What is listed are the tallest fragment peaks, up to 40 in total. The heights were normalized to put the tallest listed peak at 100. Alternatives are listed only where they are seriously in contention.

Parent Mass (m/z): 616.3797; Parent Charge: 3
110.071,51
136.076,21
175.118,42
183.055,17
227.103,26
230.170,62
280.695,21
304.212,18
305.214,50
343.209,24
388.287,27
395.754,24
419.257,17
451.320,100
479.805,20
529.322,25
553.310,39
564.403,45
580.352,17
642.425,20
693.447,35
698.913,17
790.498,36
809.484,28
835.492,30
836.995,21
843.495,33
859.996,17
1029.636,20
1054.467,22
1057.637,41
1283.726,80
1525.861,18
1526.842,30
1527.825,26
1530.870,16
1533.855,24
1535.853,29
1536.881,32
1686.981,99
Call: [TMTpro]-VRVPETAPELK[TMTpro], 0.99
PTMs: a TMTpro tag on the N-terminus and a TMTpro tag on K11
Calculated monoisotopic mass: 1846.1173 Da
Precursor mass error: -0.0 ppm
Explained intensity: 39%
Bond coverage: 5 of 10
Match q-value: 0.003
Measured neutral mass: 1846.117 Da
Order taken from the database: V1-R2, V3-A7
Matched peaks: y1 (451.32), b9 (1283.73), whole tag (305.21), y2 (564.40), b7 (1057.64), y4 (790.50), y3 (693.45), b7++ (529.32), y4++ (395.75), b2++ (280.70), b3-NH3 (642.43), a7 (1029.64), b10++ (698.91)

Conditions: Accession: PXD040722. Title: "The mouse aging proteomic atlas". In terms of species, the sample is from Mus musculus. The sample: strain: C57BL/6J; genotype: wild type; mixed in run: ages 6, 15, 24 and 30 months. Digestion: trypsin. Instrument of acquisition: Orbitrap Fusion Lumos.